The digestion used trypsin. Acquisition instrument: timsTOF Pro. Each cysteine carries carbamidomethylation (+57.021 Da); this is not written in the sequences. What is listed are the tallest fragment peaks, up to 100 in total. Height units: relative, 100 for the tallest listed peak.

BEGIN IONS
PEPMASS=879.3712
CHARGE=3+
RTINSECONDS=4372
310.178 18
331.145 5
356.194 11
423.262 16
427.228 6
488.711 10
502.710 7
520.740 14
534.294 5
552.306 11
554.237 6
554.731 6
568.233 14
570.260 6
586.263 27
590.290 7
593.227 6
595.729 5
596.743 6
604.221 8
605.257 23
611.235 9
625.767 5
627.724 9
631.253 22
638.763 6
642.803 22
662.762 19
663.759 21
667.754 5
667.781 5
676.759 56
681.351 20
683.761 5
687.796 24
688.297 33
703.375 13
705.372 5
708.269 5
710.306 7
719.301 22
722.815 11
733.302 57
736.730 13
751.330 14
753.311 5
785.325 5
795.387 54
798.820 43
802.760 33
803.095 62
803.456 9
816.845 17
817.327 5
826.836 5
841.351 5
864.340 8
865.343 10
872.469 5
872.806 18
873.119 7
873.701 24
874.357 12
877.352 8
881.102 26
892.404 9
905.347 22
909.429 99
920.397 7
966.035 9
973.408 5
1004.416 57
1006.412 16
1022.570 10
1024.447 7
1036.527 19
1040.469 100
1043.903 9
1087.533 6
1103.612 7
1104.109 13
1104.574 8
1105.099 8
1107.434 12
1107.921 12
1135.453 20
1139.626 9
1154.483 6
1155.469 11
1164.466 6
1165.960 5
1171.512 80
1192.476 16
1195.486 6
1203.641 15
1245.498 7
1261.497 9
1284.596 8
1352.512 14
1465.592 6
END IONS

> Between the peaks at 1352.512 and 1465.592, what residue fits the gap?
The residue mass of leucine or isoleucine (L/I) is 113.084, which matches the gap of 113.080.

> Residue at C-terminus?
Residue: lysine (K).

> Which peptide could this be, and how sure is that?
YMN(deam)GHSDVVMGCLMMNNEELYK
Confidence: 0.90
Other possibilities: n/a

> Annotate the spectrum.
310.178 y2; 331.145 GCL internal; 423.262 y3; 502.710 b9(2+); 520.740 y8(2+); 534.294 y4-H2O; 552.306 y4; 568.233 b10(2+); 586.263 y9(2+); 596.743 b11(2+); 604.221 b5; 642.803 y10(2+); 667.754 b12-H2O(2+); 676.759 b12(2+); 681.351 y5; 722.815 y11(2+); 733.302 b13(2+); 751.330 y12(2+); 795.387 y6; 798.820 b14(2+); 816.845 y13(2+); 864.340 b15(2+); 873.701 precursor-NH3(3+); 877.352 a8; 892.404 y7-NH3; 905.347 b8; 909.429 y7; 1004.416 b9; 1040.469 y8; 1107.434 b19(2+); 1135.453 b10; 1154.483 y9-NH3; 1155.469 b20-NH3(2+); 1171.512 y9; 1192.476 b11; 1245.498 b21(2+); 1284.596 y10; 1352.512 b12; 1465.592 b13

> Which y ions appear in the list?
y2, y3, y4, y5, y6, y7, y8, y9, y10, y11, y12 and y13.